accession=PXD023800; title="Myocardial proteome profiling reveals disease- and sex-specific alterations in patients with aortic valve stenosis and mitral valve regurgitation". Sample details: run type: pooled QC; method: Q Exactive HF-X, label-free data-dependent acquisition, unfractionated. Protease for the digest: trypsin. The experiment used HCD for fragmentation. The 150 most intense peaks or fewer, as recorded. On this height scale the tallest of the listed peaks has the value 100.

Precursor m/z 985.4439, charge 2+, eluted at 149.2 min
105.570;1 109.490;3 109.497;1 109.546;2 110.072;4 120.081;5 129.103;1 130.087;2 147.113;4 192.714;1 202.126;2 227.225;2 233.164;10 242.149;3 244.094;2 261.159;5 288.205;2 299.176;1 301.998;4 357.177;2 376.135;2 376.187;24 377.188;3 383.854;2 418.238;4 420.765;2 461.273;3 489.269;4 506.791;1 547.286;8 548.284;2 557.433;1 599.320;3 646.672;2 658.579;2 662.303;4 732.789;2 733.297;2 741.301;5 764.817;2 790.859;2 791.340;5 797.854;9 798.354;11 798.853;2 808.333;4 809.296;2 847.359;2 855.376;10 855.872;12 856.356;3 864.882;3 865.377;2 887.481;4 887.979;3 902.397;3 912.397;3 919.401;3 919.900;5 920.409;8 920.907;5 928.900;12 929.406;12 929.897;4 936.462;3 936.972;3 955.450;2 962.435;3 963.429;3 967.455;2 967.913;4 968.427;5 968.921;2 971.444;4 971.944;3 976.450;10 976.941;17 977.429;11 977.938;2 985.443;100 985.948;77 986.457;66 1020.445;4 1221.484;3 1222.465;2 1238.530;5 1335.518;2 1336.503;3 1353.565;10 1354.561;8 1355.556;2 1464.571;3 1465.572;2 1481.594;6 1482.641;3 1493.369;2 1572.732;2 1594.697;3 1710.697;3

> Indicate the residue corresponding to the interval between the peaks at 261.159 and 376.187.
gap=115.028; residue=aspartate (D); residue mass=115.027

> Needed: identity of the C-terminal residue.
K, that is, lysine.

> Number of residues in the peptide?
The peptide is 15 residues long.

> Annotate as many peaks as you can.
147.113  y1 +K
418.238  y3 +RD
547.286  y4 +E
662.303  y5 +D
791.340  y6 +E
919.401  y7 +Q
1020.445  y8 +T
1238.530  y9 +W(+31.99)
1353.565  y10 +D
1481.594  y11 +Q
741.301  y11²⁺
1594.697  y12 +L
797.854  y12²⁺
855.376  y13²⁺ +D
928.900  y14²⁺ +F
261.159  b2 +IF
376.187  b3 +D
489.269  b4 +L
912.397  b14²⁺
129.103  y1-H2O
130.087  y1-NH3
902.397  y7-NH3
1221.484  y9-NH3
1335.518  y10-H2O
1336.503  y10-NH3
1464.571  y11-NH3
732.789  y11-NH3²⁺
919.900  y14-H2O²⁺
599.320  b5-H2O
233.164  a2
461.273  a4
976.450  precursor-H2O²⁺
976.941  precursor-NH3²⁺
985.443  precursor²⁺
242.149  LQ internal
244.094  QD internal
357.177  DLQ internal
120.081  imm F
377.188  b3 13C
548.284  y4 13C
733.297  y11-NH3²⁺ 13C
798.354  y12²⁺ 13C
798.853  y12²⁺ 13C2
855.872  y13²⁺ 13C
920.409  y14-H2O²⁺ 13C
920.907  y14-H2O²⁺ 13C2
929.406  y14²⁺ 13C
985.948  precursor²⁺ 13C
986.457  precursor²⁺ 13C2
1354.561  y10 13C
1355.556  y10 13C2
1465.572  y11-NH3 13C

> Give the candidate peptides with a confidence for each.
IFDLQDW(+31.99)TQEDERDK
Posterior probability: 90%
Could also be: none in contention

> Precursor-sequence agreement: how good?
Error +1.6 ppm vs. calculated m/z 985.4423.

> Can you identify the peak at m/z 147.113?
The ion at m/z 147.113 is y1, corresponding to the last residue (K), charge 1+.

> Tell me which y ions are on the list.
y1, y3, y4, y5, y6, y7, y8, y9, y10, y11, y12, y13 and y14.